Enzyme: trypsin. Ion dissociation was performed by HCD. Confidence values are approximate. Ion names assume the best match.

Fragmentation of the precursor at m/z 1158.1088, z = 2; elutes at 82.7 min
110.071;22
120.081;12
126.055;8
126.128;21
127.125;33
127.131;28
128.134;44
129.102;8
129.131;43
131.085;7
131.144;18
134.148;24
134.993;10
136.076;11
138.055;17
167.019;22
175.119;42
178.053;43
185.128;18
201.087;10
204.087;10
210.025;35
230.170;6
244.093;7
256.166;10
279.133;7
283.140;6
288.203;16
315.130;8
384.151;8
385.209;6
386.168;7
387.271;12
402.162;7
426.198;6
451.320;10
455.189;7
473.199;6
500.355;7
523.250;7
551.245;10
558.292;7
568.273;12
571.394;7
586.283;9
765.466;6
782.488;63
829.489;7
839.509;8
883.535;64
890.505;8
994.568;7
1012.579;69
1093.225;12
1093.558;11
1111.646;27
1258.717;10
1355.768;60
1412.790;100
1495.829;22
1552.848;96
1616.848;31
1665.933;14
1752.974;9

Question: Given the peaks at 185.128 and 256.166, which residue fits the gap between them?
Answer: The match is alanine (A): gap 71.038, residue mass 71.037.

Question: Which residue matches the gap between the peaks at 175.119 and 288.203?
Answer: Delta = 113.084; match: leucine or isoleucine (L/I) (residue mass 113.084).

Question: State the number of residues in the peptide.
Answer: Length: 22 residues.

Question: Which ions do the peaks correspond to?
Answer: y1 (175.119), y2 (288.203), y3 (387.271), y4 (500.355), y5 (571.394), y7 (782.488), y8 (883.535), y9 (1012.579), y10 (1111.646), y11 (1258.717), y12 (1355.768), y13 (1412.790), y15 (1616.848), b2 (185.128), b3 (256.166), b4 (385.209), b6 (586.283), y7-NH3 (765.466), y9-H2O (994.568), y14-CH4SO (1495.829), y15-CH4SO (1552.848), y16-CH4SO (1665.933), y17-CH4SO (1752.974), b6-H2O (568.273), a6 (558.292), internal AE (201.087), internal EN (244.093), internal PNA (283.140), internal AEN (315.130), internal AAEN (386.168), internal AENS (402.162), immonium F (120.081)

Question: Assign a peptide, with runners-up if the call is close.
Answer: IAAENSIGM(+15.99)GPFVETPNALVIR [almost certain, 99%]